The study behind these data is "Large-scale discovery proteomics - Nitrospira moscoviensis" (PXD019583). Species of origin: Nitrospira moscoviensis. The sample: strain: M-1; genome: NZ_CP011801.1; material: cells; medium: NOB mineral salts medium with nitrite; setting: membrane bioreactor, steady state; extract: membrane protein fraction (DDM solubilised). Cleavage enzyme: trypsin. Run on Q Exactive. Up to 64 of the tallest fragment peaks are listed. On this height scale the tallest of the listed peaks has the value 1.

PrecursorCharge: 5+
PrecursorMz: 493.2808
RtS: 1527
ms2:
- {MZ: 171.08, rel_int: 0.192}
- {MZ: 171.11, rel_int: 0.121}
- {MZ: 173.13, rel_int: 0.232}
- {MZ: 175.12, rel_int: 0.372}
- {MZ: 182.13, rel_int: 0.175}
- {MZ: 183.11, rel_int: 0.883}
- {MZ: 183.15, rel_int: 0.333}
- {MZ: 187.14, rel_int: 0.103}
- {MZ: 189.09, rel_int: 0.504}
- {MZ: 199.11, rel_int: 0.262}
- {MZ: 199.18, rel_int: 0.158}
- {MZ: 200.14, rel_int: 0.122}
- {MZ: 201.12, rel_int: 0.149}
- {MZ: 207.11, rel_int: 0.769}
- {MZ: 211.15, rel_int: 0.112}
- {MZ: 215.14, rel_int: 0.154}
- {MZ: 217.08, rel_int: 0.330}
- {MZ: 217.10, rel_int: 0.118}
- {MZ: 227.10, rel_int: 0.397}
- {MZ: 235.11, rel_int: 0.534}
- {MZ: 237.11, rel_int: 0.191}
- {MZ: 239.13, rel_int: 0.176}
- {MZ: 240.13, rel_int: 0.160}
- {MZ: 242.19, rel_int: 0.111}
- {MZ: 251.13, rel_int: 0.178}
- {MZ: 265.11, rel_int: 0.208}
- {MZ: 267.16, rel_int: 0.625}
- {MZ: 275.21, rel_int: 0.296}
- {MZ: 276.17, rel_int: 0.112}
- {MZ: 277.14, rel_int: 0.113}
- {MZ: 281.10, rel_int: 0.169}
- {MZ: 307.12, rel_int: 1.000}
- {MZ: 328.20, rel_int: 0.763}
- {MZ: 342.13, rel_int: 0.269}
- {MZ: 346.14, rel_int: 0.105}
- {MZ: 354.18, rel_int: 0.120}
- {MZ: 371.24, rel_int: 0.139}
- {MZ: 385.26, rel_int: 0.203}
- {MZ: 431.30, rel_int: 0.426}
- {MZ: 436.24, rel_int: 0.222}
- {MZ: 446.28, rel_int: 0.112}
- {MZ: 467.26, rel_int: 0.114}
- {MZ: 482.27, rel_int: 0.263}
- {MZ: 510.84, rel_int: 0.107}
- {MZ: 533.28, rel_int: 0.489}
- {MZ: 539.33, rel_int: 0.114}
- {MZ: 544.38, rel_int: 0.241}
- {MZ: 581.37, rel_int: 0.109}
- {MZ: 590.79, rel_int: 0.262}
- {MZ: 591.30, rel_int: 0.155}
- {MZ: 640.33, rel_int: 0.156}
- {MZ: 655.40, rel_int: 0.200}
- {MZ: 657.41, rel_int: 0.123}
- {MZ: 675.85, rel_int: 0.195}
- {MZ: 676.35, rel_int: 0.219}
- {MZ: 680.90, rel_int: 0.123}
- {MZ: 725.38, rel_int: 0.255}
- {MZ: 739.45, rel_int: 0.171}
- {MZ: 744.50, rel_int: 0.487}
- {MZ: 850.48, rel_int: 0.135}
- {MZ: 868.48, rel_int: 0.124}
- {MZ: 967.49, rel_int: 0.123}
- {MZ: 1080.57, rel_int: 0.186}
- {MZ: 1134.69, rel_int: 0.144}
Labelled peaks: a2 = 207.11 | b2 = 235.11 | y7 = 744.50 | y4 = 431.30 | y2 = 275.21 | internal-PED = 342.13 | y5 = 544.38 | b17^3 = 640.33 | y10 = 1134.69 | y12^2 = 680.90 | b2-H2O = 217.10 | b3-H2O = 346.14
Match: FSELTRPIASPEDFKTVIGVKK (very likely, 90%)
Chemical formula: C113H184N28O33
Theoretical neutral mass: 2461.3581 Da
Bond coverage: 7 of 21
Neutral mass: 2461.368 Da
Order not shown by the fragments: F1-S2, E3-S10, P11-E12, D13-K15, T16-V17, G19-V20